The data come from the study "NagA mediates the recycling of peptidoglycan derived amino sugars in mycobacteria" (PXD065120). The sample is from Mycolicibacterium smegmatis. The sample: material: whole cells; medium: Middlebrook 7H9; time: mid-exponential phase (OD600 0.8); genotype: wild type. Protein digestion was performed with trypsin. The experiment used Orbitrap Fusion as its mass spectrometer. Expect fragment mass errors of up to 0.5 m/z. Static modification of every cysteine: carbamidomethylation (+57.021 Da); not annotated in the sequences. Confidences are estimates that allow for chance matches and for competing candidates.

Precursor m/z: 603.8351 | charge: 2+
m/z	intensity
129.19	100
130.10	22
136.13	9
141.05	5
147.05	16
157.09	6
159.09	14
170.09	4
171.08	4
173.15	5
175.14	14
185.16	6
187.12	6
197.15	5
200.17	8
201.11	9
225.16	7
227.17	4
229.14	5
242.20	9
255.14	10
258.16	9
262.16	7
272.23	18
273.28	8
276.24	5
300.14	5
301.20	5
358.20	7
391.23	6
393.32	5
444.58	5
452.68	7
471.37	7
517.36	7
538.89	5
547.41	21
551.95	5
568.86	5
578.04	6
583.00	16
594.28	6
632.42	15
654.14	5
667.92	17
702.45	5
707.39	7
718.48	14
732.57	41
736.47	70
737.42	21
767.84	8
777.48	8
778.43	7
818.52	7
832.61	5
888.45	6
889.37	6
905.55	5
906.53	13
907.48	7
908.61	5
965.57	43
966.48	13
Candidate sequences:
* LKGGDPFVFAR (99%)
PTMs: none | Molecular formula: C57H87N15O14 | Calculated monoisotopic mass: 1205.6557 Da | Error: -0.0 ppm | Bond coverage: 5 of 10 | Protein's organism: Mycolicibacterium smegmatis | Residues the ladder does not order: G3-D5, P6-V8, F9-A10
Explained peaks:
y1-H2O: 157.09
y1: 175.14
b2-NH3: 225.16
y2-NH3: 229.14
b2: 242.20
y3: 393.32
b5: 471.37
y10^2+: 547.41
y6: 736.47
y6 13C: 737.42
y9: 965.57
y9 13C: 966.48